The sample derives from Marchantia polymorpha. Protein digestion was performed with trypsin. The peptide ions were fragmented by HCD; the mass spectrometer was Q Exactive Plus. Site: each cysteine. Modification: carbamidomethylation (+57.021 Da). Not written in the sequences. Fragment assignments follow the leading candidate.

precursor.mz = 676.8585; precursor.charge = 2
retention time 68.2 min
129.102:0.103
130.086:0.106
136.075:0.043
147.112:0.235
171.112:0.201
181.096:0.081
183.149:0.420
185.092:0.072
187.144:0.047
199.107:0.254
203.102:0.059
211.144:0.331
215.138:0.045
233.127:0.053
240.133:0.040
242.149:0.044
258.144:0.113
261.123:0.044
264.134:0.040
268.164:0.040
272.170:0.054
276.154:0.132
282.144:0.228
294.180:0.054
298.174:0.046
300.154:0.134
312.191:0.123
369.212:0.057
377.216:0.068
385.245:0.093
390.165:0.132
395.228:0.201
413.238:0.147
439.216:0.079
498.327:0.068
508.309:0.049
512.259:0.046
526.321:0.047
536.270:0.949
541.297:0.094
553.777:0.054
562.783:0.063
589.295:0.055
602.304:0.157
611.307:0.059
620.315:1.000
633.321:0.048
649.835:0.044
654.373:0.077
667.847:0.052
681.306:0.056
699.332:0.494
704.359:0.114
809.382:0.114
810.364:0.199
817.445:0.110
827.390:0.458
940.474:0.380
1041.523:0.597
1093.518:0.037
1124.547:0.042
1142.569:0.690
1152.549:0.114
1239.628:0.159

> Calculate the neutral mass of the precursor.
In daltons, 1351.702, from (m/z − 1.00728) × 2.

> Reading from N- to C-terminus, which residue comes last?
Lysine [K].

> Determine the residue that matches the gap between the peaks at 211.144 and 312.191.
The separation is 101.047, consistent with threonine (T) at residue mass 101.048.

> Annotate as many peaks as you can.
147.112,y(1) +K
276.154,y(2) +E
439.216,y(3) +Y
536.270,y(4) +P
699.332,y(5) +Y
827.390,y(6) +Q
940.474,y(7) +I
1041.523,y(8) +T
1142.569,y(9) +T
1239.628,y(10) +P
620.315,y(10)^2
211.144,b(2) +LP
312.191,b(3) +T
413.238,b(4) +T
526.321,b(5) +I
817.445,b(7) +QY
129.102,y(1)-18
130.086,y(1)-17
258.144,y(2)-18
809.382,y(6)-18
810.364,y(6)-17
512.259,y(8)-18^2
562.783,y(9)-18^2
611.307,y(10)-18^2
294.180,b(3)-18
395.228,b(4)-18
508.309,b(5)-18
183.149,a(2)
385.245,a(4)
498.327,a(5)
667.847,parent-18^2
171.112,internal PT-28
181.096,internal PT-18
185.092,internal TT-18
187.144,internal TI-28
199.107,internal PT
203.102,internal TT
215.138,internal TI
233.127,internal YP-28
242.149,internal IQ
261.123,internal YP
282.144,internal PTT-18
300.154,internal PTT
390.165,internal PYE
541.297,internal PTTIQ
704.359,internal PTTIQY
136.075,Imm-Y

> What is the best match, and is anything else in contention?
LPTTIQYPYEK - 99%